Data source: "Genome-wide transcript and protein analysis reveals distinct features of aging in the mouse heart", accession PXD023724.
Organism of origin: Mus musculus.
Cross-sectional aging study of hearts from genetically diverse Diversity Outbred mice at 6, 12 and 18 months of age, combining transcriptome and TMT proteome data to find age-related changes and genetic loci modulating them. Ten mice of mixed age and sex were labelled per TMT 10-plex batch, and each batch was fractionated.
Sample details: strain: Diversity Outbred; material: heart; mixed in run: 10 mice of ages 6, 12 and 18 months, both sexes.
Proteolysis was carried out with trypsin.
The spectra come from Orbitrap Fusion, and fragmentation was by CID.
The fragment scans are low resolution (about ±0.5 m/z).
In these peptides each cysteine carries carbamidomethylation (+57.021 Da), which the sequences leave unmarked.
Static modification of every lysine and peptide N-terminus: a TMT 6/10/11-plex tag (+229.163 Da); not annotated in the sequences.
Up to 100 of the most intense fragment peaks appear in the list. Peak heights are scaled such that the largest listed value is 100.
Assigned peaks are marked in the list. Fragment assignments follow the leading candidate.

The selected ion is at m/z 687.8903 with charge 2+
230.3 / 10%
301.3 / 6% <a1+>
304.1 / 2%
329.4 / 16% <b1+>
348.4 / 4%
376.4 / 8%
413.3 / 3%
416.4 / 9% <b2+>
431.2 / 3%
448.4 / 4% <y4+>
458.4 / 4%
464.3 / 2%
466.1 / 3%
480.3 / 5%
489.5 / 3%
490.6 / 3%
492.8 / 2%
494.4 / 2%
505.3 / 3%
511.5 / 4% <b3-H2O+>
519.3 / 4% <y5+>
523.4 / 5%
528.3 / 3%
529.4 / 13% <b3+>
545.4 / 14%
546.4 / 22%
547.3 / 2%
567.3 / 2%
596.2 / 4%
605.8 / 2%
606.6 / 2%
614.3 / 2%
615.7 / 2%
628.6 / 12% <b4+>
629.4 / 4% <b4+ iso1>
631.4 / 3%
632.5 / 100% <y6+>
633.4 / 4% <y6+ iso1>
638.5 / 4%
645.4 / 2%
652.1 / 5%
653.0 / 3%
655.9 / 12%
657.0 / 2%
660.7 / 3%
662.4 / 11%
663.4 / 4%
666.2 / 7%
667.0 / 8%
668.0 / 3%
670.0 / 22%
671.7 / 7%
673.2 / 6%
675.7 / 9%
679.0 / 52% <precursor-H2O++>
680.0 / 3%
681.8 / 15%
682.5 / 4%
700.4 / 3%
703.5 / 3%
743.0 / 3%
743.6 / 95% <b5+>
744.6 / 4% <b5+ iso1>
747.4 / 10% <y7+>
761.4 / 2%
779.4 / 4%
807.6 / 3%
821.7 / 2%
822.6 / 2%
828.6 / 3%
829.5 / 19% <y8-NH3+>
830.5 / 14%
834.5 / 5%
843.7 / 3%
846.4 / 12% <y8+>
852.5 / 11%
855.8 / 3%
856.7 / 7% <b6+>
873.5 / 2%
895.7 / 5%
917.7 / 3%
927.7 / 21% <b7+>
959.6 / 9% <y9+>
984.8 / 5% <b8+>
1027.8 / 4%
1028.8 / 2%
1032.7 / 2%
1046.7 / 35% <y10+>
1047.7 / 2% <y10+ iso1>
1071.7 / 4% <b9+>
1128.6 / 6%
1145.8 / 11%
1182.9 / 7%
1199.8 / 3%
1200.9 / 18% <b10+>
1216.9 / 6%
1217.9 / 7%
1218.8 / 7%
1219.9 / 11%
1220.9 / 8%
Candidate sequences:
1. VSLVDLAGSER - confident, 99%
Modifications: only the fixed ones; Elemental formula: C56[13C]4H104N15[15N]O20; Precursor error: -4.1 ppm; Intensity explained: 54%; Backbone bonds with an ion: 10 of 10; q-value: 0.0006; Protein: Kinesin-like protein KIF13A (Kif13a, Q9EQW7); Precursor neutral mass: 1373.766 Da; Residues the ladder does not order: none